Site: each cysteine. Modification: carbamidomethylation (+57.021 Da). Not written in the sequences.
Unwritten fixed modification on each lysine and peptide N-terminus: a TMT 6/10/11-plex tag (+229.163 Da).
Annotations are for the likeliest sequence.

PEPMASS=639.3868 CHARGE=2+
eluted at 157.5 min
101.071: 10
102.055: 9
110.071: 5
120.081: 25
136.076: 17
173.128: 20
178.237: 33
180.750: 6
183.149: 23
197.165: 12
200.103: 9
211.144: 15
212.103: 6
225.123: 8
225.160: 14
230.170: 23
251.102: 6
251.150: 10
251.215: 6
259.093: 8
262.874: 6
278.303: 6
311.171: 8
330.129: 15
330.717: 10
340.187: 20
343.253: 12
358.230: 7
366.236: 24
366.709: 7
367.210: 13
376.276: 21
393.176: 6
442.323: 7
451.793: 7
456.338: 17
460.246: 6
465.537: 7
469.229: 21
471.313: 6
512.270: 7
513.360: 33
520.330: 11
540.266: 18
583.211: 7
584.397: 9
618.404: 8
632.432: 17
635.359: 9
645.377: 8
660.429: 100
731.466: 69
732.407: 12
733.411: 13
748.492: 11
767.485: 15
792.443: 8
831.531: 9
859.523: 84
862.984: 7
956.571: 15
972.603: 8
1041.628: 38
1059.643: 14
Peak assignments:
343.253  b1 +L
456.338  b2 +I
513.360  b3 +G
660.429  b4 +F
731.466  b5 +A
859.523  b6 +Q
972.603  b7 +L
1059.643  b8 +S
1041.628  b8-18
632.432  a4
831.531  a6
101.071  Imm-Q
120.081  Imm-F
230.170  whole tag
Peptide matches:
  LIGFAQLSIS (0.99)
Modified residues: only the fixed ones
Chemical formula: C57[13C]4H101N12[15N]O16
Calculated monoisotopic mass: 1276.7594 Da
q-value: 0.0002
Protein: Serine/threonine-protein kinase OSR1 (OXSR1, A0ABI7WPD7)
Order taken from the database: I9-S10

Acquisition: Sample organism: Felis catus. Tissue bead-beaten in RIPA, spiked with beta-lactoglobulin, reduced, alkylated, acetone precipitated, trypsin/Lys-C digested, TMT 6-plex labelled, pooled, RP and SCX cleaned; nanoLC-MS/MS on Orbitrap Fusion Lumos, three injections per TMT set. Sample conditions: material: kidney medulla. Protein digestion was performed with trypsin. The instrument in this experiment was Orbitrap Fusion Lumos.